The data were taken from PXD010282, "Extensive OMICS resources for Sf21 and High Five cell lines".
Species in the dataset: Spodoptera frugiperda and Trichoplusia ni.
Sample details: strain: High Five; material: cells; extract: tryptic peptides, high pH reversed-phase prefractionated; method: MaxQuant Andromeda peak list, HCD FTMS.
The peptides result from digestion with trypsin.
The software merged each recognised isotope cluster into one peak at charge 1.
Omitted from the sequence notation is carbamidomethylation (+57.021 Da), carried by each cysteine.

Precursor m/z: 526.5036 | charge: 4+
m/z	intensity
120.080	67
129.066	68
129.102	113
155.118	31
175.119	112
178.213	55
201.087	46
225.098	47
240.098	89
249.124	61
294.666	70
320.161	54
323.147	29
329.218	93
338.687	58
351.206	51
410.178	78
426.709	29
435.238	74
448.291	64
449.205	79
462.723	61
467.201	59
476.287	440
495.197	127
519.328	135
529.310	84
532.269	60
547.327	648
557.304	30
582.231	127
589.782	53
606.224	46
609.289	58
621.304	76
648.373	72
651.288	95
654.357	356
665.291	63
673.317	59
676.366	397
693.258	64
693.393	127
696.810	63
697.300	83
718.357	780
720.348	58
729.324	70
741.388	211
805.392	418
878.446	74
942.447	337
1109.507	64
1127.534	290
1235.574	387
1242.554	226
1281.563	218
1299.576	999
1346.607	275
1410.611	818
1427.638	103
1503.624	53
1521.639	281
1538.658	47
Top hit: KVTFAEQGDGQHSPGEM[+15.9949]LR
Probability correct: 0.99
Formula: C88H139N27O31S; Share of listed intensity explained: 76%; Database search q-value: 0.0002; Precursor neutral mass: 2101.985 Da; Residues the ladder does not order: K1-T3, G10-Q11, G15-E16, M17-L18
Fragment assignments:
mz,ion
1299.576,y12
1410.611,y13-17
718.357,y6
547.327,b5
476.287,b4
805.392,y7
676.366,b6
1235.574,y12-64
654.357,y6-64
942.447,y8
1127.534,y10
1242.554,y11
741.388,y7-64
519.328,a5
175.119,y1
1427.638,y13
329.218,b3
529.310,b5-18
449.205,int TFAE
410.178,int GQHS
621.304,y5
435.238,y3
878.446,y8-64
648.373,a6
120.080,F immonium
1109.507,y10-18
448.291,a4
249.124,int TF
462.723,y8-18(2+)
338.687,b6(2+)
320.161,int TFA
225.098,int HS
1538.658,y14-18
201.087,int AE
557.304,y5-64
323.147,int GQH